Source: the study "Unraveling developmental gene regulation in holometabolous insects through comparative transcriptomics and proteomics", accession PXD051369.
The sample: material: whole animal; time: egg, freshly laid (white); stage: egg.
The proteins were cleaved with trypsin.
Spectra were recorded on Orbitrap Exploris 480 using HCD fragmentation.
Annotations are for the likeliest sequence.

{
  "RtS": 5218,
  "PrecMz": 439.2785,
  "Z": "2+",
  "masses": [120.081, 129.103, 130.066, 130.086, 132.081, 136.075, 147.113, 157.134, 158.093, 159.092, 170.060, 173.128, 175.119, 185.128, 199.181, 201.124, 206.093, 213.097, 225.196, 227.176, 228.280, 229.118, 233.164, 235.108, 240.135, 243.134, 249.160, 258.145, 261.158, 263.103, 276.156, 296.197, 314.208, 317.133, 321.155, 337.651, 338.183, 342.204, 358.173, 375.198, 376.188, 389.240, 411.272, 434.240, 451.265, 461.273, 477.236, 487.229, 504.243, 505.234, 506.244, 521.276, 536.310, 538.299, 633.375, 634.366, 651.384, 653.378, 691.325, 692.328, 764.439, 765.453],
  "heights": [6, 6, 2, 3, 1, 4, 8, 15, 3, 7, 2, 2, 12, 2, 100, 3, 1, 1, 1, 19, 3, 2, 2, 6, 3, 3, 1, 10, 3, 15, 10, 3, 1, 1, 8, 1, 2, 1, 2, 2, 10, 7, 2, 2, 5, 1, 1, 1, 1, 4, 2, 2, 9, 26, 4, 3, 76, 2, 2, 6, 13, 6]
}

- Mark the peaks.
  y1 +R	175.119
y2 +Y	338.183
y3 +L	451.265
y4 +S	538.299
y5 +L	651.384
b2 +LI	227.176
y1-NH3	158.093
y2-NH3	321.155
y3-NH3	434.240
y4-NH3	521.276
y5-H2O	633.375
a2	199.181
int(LS-CO)	173.128
int(LS)	201.124
int(ILS-H2O)	296.197
int(ILS)	314.208
imm Y	136.075

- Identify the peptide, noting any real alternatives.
  1. LILSLYR [firm, 98%]

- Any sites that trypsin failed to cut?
  Zero.

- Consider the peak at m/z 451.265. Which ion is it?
  m/z 451.265 = y3; the last 3 residues (LYR), charge 1+.